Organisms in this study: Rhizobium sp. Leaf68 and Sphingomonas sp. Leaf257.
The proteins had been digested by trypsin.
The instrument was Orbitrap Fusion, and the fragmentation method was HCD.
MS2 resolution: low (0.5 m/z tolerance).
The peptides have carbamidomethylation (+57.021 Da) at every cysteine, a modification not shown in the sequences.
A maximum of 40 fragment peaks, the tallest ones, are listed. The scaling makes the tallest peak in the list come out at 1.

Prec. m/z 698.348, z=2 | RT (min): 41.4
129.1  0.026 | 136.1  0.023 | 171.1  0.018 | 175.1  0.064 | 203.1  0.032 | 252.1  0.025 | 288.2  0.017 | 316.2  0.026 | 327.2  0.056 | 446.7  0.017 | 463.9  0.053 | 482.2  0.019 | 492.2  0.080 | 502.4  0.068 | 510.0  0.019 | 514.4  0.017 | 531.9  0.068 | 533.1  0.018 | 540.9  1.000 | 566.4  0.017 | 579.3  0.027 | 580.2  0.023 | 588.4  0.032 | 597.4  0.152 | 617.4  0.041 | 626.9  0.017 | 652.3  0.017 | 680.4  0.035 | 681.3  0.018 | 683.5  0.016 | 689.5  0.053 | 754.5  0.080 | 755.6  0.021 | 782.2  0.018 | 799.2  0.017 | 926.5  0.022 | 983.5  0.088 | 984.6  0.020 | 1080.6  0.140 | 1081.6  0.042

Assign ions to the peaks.
y4 = 502.4, y5 = 617.4, y6 = 754.5, y8 = 926.5, y8(2+) = 463.9, y9 = 983.5, y9(2+) = 492.2, y10 = 1080.6, y10(2+) = 540.9, y11(2+) = 597.4, b2 = 203.1, b3 = 316.2, y10-18(2+) = 531.9, y11-18(2+) = 588.4, prec-18(2+) = 689.5, y6 iso1 = 755.6, y9 iso1 = 984.6, y10 iso1 = 1081.6

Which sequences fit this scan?
SDLPGGDHDTLIR (very strong)

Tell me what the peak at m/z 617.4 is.
You are looking at y5 at m/z 617.4, which corresponds to the last 5 residues (DTLIR), charge 1+.